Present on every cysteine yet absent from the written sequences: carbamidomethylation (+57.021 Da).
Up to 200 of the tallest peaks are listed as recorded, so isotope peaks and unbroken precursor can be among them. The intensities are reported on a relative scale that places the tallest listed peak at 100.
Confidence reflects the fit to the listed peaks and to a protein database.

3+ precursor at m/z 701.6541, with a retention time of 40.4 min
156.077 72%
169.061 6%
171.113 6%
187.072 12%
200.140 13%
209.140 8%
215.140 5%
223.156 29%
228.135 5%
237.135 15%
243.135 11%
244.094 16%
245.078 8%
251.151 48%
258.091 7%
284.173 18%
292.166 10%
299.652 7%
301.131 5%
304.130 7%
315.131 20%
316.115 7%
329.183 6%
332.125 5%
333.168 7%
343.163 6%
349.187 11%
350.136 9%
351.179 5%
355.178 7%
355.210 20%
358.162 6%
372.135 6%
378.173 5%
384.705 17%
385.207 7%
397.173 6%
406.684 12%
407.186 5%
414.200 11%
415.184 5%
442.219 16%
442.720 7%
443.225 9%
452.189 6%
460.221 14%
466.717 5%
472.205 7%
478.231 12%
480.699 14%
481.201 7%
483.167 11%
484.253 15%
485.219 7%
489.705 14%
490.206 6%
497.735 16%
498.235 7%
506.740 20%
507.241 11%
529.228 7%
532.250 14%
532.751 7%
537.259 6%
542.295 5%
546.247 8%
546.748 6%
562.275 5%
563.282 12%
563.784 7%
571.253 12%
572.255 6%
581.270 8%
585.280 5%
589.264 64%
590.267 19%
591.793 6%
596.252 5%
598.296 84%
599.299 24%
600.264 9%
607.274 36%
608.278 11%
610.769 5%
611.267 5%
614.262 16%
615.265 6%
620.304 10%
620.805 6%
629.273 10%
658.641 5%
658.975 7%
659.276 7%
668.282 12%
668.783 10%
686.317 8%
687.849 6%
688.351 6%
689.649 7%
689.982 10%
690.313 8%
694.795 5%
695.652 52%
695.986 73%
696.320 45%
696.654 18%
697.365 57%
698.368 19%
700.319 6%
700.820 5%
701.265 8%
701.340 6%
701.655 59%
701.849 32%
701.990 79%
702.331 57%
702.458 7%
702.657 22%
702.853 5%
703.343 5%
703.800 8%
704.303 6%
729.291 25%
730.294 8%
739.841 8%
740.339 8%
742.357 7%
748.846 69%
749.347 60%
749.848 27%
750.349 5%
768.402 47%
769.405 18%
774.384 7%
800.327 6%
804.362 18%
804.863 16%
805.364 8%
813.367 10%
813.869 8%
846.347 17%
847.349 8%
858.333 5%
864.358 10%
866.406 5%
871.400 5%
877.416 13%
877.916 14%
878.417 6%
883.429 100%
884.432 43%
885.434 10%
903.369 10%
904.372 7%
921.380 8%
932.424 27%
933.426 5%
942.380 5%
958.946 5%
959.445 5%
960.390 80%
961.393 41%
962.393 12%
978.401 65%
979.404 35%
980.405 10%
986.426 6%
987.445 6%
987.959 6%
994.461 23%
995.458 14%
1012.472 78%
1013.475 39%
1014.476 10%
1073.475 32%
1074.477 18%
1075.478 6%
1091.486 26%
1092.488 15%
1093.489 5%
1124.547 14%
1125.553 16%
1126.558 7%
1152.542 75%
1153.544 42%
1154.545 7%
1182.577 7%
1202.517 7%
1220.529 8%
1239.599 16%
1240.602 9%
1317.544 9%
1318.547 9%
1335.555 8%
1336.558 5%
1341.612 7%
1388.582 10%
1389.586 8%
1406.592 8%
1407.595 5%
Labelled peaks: 156.077 -> y1 +H, 284.173 -> y2 +K, 355.210 -> y3 +A, 484.253 -> y4 +E, 598.296 -> y5 +N, 299.652 -> y5++, 697.365 -> y6 +V, 349.187 -> y6++, 768.402 -> y7 +A, 384.705 -> y7++, 883.429 -> y8 +D, 442.219 -> y8++, 1012.472 -> y9 +E, 506.740 -> y9++, 1125.553 -> y10 +L, 563.282 -> y10++, 1182.577 -> y11 +G, 591.793 -> y11++, 1239.599 -> y12 +G, 620.304 -> y12++, 748.846 -> y14++ +PC, 813.367 -> y15++ +E, 877.416 -> y16++ +K, 585.280 -> y16+++, 958.946 -> y17++ +Y, 658.641 -> y18+++ +G, 187.072 -> b2 +EG, 350.136 -> b3 +Y, 478.231 -> b4 +K, 607.274 -> b5 +E, 864.358 -> b7 +PC, 921.380 -> b8 +G, 978.401 -> b9 +G, 489.705 -> b9++, 1091.486 -> b10 +L, 546.247 -> b10++, 1220.529 -> b11 +E, 610.769 -> b11++, 1335.555 -> b12 +D, 668.282 -> b12++, 1406.592 -> b13 +A, 703.800 -> b13++, 581.270 -> y5-NH3, 866.406 -> y8-NH3, 994.461 -> y9-H2O, 497.735 -> y9-H2O++, 739.841 -> y14-H2O++, 804.362 -> y15-H2O++, 169.061 -> b2-H2O, 332.125 -> b3-H2O, 460.221 -> b4-H2O, 589.264 -> b5-H2O, 686.317 -> b6-H2O, 846.347 -> b7-H2O, 903.369 -> b8-H2O, 452.189 -> b8-H2O++, 960.390 -> b9-H2O, 480.699 -> b9-H2O++, 1073.475 -> b10-H2O, 1202.517 -> b11-H2O, 1317.544 -> b12-H2O, 659.276 -> b12-H2O++, 1388.582 -> b13-H2O, 694.795 -> b13-H2O++, 695.652 -> prec-H2O+++, 701.655 -> prec+++, 171.113 -> int(GL), 200.140 -> int(AK), 215.140 -> int(LE-CO), 228.135 -> int(GGL), 243.135 -> int(LE), 244.094 -> int(NE), 245.078 -> int(ED), 258.091 -> int(PC), 292.166 -> int(YK), 315.131 -> int(NEA), 316.115 -> int(EDA), 329.183 -> int(EAK), 343.163 -> int(VNE), 358.162 -> int(LED), 372.135 -> int(PCGG), 414.200 -> int(AVNE), 415.184 -> int(GLED), 443.225 -> int(NEAK), 485.219 -> int(PCGGL), 614.262 -> int(PCGGLE), 385.207 -> y7++ iso1, 442.720 -> y8++ iso1, 481.201 -> b9-H2O++ iso1, 490.206 -> b9++ iso1, 498.235 -> y9-H2O++ iso1, 507.241 -> y9++ iso1, 546.748 -> b10++ iso1, 563.784 -> y10++ iso1, 590.267 -> b5-H2O iso1, 599.299 -> y5 iso1, 608.278 -> b5 iso1, 611.267 -> b11++ iso1, 615.265 -> int(PCGGLE) iso1, 620.805 -> y12++ iso1, 658.975 -> y18+++ iso1, 668.783 -> b12++ iso1, 695.986 -> prec-H2O+++ iso1, 696.320 -> prec-H2O+++ iso2, 696.654 -> prec-H2O+++ iso3, 698.368 -> y6 iso1, 701.990 -> prec+++ iso1, 702.331 -> prec+++ iso2, 704.303 -> b13++ iso1, 740.339 -> y14-H2O++ iso1, 749.347 -> y14++ iso1, 749.848 -> y14++ iso2, 750.349 -> y14++ iso3, 769.405 -> y7 iso1, 804.863 -> y15-H2O++ iso1, 805.364 -> y15-H2O++ iso2, 813.869 -> y15++ iso1, 847.349 -> b7-H2O iso1, 877.916 -> y16++ iso1, 878.417 -> y16++ iso2, 884.432 -> y8 iso1, 885.434 -> y8 iso2, 904.372 -> b8-H2O iso1, 959.445 -> y17++ iso1, 961.393 -> b9-H2O iso1, 962.393 -> b9-H2O iso2, 979.404 -> b9 iso1, 980.405 -> b9 iso2, 995.458 -> y9-H2O iso1, 1013.475 -> y9 iso1, 1014.476 -> y9 iso2, 1074.477 -> b10-H2O iso1, 1075.478 -> b10-H2O iso2, 1092.488 -> b10 iso1, 1093.489 -> b10 iso2, 1126.558 -> y10 iso1, 1240.602 -> y12 iso1, 1318.547 -> b12-H2O iso1, 1336.558 -> b12 iso1, 1389.586 -> b13-H2O iso1, 1407.595 -> b13 iso1
What it could be:
1) EGYKEPCGGLEDAVNEAKH: 99%
Modifications: only the fixed ones
Theoretical neutral mass: 2101.9375 Da
Backbone bonds with an ion: 17 of 18
From protein: Collagen alpha-1(VI) chain (COL6A1, P12109)
Residues: 163-181
Precursor neutral mass: 2101.940 Da
Peptide ends: one end was not made by the enzyme
Residues the ladder does not order: P6-C7

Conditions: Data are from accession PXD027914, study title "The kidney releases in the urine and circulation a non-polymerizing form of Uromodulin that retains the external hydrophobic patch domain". Species sampled: Homo sapiens. Recorded for this sample: method: Orbitrap Fusion Lumos, chymotrypsin digest, EThcD. Digestion protease: chymotrypsin. Method used for fragmentation: HCD.